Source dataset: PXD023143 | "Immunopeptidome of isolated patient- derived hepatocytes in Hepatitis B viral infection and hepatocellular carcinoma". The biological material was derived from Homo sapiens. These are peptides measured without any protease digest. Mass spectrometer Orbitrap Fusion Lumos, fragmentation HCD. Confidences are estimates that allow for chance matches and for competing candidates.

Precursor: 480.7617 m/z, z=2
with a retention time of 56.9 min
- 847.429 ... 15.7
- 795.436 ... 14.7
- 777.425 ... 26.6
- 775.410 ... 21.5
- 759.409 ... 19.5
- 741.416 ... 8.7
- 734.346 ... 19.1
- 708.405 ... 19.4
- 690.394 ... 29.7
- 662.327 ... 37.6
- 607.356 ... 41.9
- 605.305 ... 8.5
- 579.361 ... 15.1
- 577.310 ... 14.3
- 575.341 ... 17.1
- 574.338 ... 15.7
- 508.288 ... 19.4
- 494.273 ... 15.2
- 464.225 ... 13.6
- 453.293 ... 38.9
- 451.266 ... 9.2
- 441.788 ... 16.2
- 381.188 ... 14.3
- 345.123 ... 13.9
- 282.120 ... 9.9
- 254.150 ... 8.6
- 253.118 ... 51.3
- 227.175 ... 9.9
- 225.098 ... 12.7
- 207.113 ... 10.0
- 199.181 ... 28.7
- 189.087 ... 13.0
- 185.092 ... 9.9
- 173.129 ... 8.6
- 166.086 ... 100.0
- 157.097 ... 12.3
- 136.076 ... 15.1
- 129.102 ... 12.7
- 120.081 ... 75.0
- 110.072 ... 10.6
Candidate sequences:
* ILSHGVTSF | 0.99
Modified residues: none; Chemical formula: C44H69N11O13; Calculated mass: 959.5076 Da; Bonds covered: 7 of 8; Source protein: N-acetylglucosamine-6-phosphate deacetylase (AMDHD2, Q9Y303); Protein positions: 98-106; Organism: Homo sapiens; Observed mass: 959.509 Da; Order not shown by the fragments: S3-H4
Matched peaks: 166.09 (y1) | 253.12 (y2) | 734.35 (y7) | 847.43 (y8) | 227.18 (b2) | 451.27 (b4) | 508.29 (b5) | 607.36 (b6) | 708.41 (b7) | 795.44 (b8) | 690.39 (b7-H2O) | 777.43 (b8-H2O) | 199.18 (a2) | 579.36 (a6) | 129.10 (int(GV-CO)) | 157.10 (int(GV)) | 189.09 (int(TS)) | 225.10 (int(SH)) | 282.12 (int(SHG)) | 381.19 (int(SHGV)) | 110.07 (imm H) | 120.08 (imm F)